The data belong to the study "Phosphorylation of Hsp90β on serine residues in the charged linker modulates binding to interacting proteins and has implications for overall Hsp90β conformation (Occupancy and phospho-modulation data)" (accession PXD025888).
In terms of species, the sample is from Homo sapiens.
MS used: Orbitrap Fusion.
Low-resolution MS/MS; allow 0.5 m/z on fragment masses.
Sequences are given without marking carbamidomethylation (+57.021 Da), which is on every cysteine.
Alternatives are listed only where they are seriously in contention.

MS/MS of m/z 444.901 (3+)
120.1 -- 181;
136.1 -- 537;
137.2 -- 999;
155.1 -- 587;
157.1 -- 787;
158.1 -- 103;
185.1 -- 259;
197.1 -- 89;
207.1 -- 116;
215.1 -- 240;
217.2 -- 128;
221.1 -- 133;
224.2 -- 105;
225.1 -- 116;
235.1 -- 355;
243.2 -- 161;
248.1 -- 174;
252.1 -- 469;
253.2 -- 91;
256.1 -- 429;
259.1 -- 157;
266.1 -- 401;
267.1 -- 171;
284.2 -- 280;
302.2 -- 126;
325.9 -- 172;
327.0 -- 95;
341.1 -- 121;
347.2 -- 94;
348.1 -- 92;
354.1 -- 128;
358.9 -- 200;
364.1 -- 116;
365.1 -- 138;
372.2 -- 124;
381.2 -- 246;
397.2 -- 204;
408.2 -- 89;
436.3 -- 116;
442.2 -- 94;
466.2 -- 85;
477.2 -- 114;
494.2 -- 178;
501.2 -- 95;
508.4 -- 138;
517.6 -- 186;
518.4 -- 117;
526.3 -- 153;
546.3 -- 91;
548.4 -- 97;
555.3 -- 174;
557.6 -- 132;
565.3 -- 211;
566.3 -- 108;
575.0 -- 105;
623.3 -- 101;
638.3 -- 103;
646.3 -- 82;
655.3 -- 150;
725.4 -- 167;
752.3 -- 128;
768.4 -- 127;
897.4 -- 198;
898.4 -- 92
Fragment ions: 155.1: y1 +K(+8.01); 284.2: y2 +E; 397.2: y3 +L; 526.3: y4 +E; 655.3: y5 +E; 768.4: y6 +I; 897.4: y7 +E; 575.0: y9++ +NH; 185.1: b2 +AL; 436.3: b4 +NH; 565.3: b5 +E; 137.2: y1-H2O; 266.1: y2-H2O; 157.1: a2; 408.2: a4; 898.4: y7 iso1
Proposed sequence: ALNHEIEELEK(+8.01) [very high, 99%]
Modifications: a heavy SILAC label on K11
Elemental formula: C51[13C]6H93N13[15N]2O21
Calculated monoisotopic mass: 1331.6812 Da
Intensity explained: 39%
Bonds covered: 8 of 10
Protein match: Structural maintenance of chromosomes protein 2 (SMC2, O95347)
Organism: Homo sapiens
Observed mass: 1331.681 Da